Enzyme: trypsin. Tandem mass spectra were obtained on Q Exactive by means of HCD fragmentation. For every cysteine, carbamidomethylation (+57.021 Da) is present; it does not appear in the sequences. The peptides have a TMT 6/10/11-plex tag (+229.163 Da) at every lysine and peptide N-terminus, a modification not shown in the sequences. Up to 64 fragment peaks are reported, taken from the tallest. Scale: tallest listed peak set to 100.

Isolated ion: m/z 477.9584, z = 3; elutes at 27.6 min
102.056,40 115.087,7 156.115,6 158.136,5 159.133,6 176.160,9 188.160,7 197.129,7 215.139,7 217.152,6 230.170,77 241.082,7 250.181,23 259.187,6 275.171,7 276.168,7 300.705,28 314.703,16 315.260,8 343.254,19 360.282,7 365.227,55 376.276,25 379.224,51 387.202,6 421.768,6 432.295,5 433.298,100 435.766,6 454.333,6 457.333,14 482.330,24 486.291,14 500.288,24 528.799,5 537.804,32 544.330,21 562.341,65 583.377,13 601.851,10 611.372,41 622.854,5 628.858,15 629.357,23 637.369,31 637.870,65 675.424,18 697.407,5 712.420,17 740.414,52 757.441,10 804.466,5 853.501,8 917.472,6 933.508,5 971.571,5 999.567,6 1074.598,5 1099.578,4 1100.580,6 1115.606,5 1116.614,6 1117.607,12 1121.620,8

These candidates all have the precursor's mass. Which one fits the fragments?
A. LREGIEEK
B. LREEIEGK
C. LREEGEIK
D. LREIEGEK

Candidate B: LREEIEGK. Totals of matched b and y ions: 7 for A, 16 for B, 10 for C and 9 for D.

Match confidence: confident, 99%
Fragment assignments: 433.298 is y_2, 230.170 is tag ion, 562.341 is y_3, 740.414 is b_4-NH3, 379.224 is b_4++, 611.372 is b_3-NH3, 102.056 is imm. E, 376.276 is y_1, 482.330 is b_2-NH3, 500.288 is b_6++, 250.181 is b_2++, 544.330 is y_3-H2O, 343.254 is b_1, 675.424 is y_4, 314.703 is b_3++, 757.441 is b_4, 853.501 is b_5-NH3, 315.260 is a_1, 217.152 is y_2++, 999.567 is b_6, 435.766 is b_5++, 528.799 is b_7++, 804.466 is y_5, 933.508 is y_6, 971.571 is a_6